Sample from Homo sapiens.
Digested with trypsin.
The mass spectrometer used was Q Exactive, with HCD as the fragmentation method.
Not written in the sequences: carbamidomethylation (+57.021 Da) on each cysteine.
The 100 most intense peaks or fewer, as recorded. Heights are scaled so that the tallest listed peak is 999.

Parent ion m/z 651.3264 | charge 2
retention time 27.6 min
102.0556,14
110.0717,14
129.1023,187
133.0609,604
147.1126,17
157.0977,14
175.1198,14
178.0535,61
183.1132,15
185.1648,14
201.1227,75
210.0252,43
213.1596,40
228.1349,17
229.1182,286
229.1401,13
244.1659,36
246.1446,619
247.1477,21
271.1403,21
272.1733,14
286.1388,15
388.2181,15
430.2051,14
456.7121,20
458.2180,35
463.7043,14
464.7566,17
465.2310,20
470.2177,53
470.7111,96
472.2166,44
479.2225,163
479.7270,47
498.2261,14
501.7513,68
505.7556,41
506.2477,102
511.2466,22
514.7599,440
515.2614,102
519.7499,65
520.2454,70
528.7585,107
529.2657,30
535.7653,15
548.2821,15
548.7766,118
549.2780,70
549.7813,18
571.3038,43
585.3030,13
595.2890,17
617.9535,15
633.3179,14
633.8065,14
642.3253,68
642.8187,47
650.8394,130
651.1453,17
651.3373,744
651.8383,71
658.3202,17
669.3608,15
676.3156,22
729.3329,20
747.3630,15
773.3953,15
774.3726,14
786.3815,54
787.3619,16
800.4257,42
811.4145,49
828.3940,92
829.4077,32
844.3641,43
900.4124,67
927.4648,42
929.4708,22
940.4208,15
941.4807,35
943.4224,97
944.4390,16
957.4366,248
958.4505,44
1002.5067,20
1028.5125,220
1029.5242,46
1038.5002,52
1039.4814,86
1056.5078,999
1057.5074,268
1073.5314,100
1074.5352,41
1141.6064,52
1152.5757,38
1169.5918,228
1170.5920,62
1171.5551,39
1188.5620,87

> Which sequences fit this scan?
#1 IDGSERQNGVLN (99%)

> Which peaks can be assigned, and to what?
- imm(E), 102.0556
- internal-GV-CO, 129.1023
- y1+, 133.0609
- internal-GV, 157.0977
- internal-VL-CO, 185.1648
- a2+, 201.1227
- internal-VL, 213.1596
- y2-H2O+, 228.1349
- b2+, 229.1182
- y2+, 246.1446
- y2+ isotope, 247.1477
- internal-NGV, 271.1403
- b3+, 286.1388
- internal-GSER, 430.2051
- b9-H2O++, 470.2177
- b9-NH3++, 470.7111
- b9++, 479.2225
- b9++ isotope, 479.7270
- b10-H2O++, 519.7499
- b10-NH3++, 520.2454
- b10++, 528.7585
- b11++, 585.3030
- prec-H2O++, 642.3253
- prec-NH3++, 642.8187
- b6+, 658.3202
- b7+, 786.3815
- b8+, 900.4124
- y8+, 929.4708
- b9-NH3+, 940.4208
- b9+, 957.4366
- a10+, 1028.5125
- a10+ isotope, 1029.5242
- b10-H2O+, 1038.5002
- b10-NH3+, 1039.4814
- b10+, 1056.5078
- b10+ isotope, 1057.5074
- y10+, 1073.5314
- y10+ isotope, 1074.5352
- b11-NH3+, 1152.5757
- b11+, 1169.5918
- b11+ isotope, 1170.5920
- y11+, 1188.5620

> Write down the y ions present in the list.
y1, y2, y8, y10 and y11.

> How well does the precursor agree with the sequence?
theoretical_mz=651.3258; error=+0.8 ppm.